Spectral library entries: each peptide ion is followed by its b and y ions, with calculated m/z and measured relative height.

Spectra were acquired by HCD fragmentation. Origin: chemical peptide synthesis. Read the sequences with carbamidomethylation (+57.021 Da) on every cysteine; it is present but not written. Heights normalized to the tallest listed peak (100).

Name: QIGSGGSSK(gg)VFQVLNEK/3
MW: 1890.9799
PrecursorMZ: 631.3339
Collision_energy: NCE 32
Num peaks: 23
147.113 14 y1+
242.150 12 b2+
276.155 8 y2+
299.171 3 b3+
390.198 45 y3+
439.243 6 y7++
500.246 2 b6+
503.282 60 y4+
602.351 59 y5+
609.846 2 y9++
653.362 4 y10++
674.310 7 b8+
695.360 2 b13++
696.878 5 y11++
725.388 3 y12++
730.409 41 y6+
753.899 4 y13++
797.415 5 y14++
825.926 11 y15++
877.478 100 y7+
976.546 46 y8+
1218.684 5 y9+
1305.716 4 y10+

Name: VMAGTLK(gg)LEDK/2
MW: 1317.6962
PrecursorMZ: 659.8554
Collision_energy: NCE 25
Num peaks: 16
147.113 18 y1+
231.116 32 b2+
262.140 11 y2+
302.153 13 b3+
504.266 11 y4+
509.282 5 y8++
544.801 32 y9++
610.321 33 y10++
746.404 18 y5+
815.444 6 b7+
859.488 14 y6+
960.536 15 y7+
1017.557 45 y8+
1057.571 7 b9+
1088.595 100 y9+
1172.598 7 b10+

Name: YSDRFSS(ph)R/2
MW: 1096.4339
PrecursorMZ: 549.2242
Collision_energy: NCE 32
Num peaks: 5
175.119 95 y1+
251.103 68 b2+
522.231 100 b4+
669.299 98 b5+
756.331 28 b6+

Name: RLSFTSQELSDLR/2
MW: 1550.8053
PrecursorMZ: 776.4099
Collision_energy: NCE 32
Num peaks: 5
175.119 12 y1+
288.203 100 y2+
603.346 4 y5+
949.474 8 b8+
1264.617 56 b11+